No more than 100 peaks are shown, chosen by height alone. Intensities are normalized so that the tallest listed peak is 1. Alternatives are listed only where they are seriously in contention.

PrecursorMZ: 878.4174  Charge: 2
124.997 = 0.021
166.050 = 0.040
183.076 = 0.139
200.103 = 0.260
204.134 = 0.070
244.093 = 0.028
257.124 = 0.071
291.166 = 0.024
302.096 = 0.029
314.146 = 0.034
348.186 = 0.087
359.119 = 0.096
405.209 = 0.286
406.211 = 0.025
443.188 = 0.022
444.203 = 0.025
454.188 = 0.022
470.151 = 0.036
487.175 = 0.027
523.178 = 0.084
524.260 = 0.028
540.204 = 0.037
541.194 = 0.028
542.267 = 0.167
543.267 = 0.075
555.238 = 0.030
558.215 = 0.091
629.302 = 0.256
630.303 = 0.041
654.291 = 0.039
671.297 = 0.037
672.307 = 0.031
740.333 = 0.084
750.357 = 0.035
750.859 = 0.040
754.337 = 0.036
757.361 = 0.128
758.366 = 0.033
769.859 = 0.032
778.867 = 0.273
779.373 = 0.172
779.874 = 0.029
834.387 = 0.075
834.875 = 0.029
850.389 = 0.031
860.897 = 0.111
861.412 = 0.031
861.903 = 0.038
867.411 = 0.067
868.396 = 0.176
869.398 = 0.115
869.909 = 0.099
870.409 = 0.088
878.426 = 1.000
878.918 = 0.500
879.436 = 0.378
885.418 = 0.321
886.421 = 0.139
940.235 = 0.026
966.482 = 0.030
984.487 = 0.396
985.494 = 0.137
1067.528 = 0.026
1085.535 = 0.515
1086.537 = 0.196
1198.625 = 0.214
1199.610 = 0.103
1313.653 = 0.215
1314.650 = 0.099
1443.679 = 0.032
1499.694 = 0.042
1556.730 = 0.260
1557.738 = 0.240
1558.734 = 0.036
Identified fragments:
y2 +GK: 204.134
y3 +S: 291.166
y4 +G: 348.186
y5 +G: 405.209
y6 +H: 542.267
y7 +S: 629.302
y8 +Q: 757.361
y9 +Q: 885.418
y10 +V: 984.487
y11 +T: 1085.535
y12 +L: 1198.625
y13 +D: 1313.653
y15 +GE: 1499.694
y15++: 750.357
y16 +G: 1556.730
y16++: 778.867
b2 +AQ: 200.103
b3 +G: 257.124
b4 +G: 314.146
b5 +E: 443.188
b6 +D: 558.215
b7 +L: 671.297
y6-H2O: 524.260
y8-NH3: 740.333
y9-H2O: 867.411
y9-NH3: 868.396
y10-H2O: 966.482
y11-H2O: 1067.528
y16-H2O++: 769.859
y17-NH3++: 834.387
b2-NH3: 183.076
b6-H2O: 540.204
b6-NH3: 541.194
b8-H2O: 754.337
internal-GGE: 244.093
internal-GED: 302.096
internal-GGED: 359.119
y5 iso1: 406.211
y6 iso1: 543.267
y7 iso1: 630.303
b7 iso1: 672.307
y15++ iso1: 750.859
y8 iso1: 758.366
y16++ iso1: 779.373
y16++ iso2: 779.874
y9-NH3 iso1: 869.398
y9-NH3 iso2: 870.409
y9 iso1: 886.421
y10 iso1: 985.494
y11 iso1: 1086.537
y13 iso1: 1314.650
y16 iso1: 1557.738
y16 iso2: 1558.734
Proposed peptide: AQGGEDLTVQQSHGGSGK
Probability correct: 0.99
Lower-ranked matches: nothing close
Modified residues: none
Cleavages seen: 15 of 17

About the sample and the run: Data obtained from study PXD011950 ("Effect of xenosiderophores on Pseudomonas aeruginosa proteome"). The sample comes from Pseudomonas aeruginosa PAO1. Recorded for this sample: strain: PAO1; material: cell lysate; medium: iron-starvation medium. Digestion enzyme: trypsin. Data acquired on Q Exactive.